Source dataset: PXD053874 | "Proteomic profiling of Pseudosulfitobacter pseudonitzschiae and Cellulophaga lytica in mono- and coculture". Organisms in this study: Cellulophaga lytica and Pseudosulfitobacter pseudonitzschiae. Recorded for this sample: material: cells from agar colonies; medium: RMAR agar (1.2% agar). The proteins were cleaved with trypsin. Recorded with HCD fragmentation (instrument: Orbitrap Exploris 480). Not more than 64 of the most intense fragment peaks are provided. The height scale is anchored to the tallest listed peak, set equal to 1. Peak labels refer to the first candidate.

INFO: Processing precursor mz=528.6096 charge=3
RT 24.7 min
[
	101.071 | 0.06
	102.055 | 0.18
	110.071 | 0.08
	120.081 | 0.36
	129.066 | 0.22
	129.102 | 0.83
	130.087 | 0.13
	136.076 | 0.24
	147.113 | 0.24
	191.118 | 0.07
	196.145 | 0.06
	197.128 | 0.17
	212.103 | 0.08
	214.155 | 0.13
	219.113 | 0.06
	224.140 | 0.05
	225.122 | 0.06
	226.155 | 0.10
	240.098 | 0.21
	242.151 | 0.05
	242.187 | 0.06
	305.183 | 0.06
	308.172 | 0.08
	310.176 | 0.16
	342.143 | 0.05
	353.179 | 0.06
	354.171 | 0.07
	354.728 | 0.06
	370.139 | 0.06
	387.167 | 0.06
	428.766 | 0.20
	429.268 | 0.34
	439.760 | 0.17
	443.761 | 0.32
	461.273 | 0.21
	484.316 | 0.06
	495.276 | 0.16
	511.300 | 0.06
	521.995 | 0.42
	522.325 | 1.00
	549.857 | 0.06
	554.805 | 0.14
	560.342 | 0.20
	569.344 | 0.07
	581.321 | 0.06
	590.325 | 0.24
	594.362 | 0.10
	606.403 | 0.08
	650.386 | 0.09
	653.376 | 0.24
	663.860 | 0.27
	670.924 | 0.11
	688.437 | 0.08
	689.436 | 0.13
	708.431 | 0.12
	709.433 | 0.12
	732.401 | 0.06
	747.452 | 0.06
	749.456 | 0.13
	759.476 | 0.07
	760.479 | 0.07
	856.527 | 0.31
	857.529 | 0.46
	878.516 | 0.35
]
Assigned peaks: 101.071 -> imm. Q, 102.055 -> a1, 120.081 -> imm. F, 129.102 -> y1-H2O, 130.087 -> y1-NH3, 136.076 -> imm. Y, 147.113 -> y1, 240.098 -> b2-H2O, 310.176 -> y2, 387.167 -> b3-H2O, 439.760 -> y7(2+), 495.276 -> y8-H2O(2+), 554.805 -> y9(2+), 569.344 -> int. PKPFV, 581.321 -> y10-H2O(2+), 590.325 -> y10(2+), 663.860 -> y11(2+), 878.516 -> y7
Likeliest peptide: EQFATEPKPFVYK (prob. 0.99)
Mods: none
Molecular formula: C76H110N16O21
Calculated monoisotopic mass: 1582.8031 Da
Intensity explained: 37%
Cleavages seen: 6 of 12
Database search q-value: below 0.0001
Protein's organism: Cellulophaga lytica
Order taken from the database: E1-Q2, T5-E6, P7-V11
Another precursor seems to contribute: QLEIKIPAKVGVGTK [z=3] - 242.151 -> b2, 305.183 -> y3, 461.273 -> y5, 560.342 -> y6, 688.437 -> y7, 759.476 -> y8, 856.527 -> y9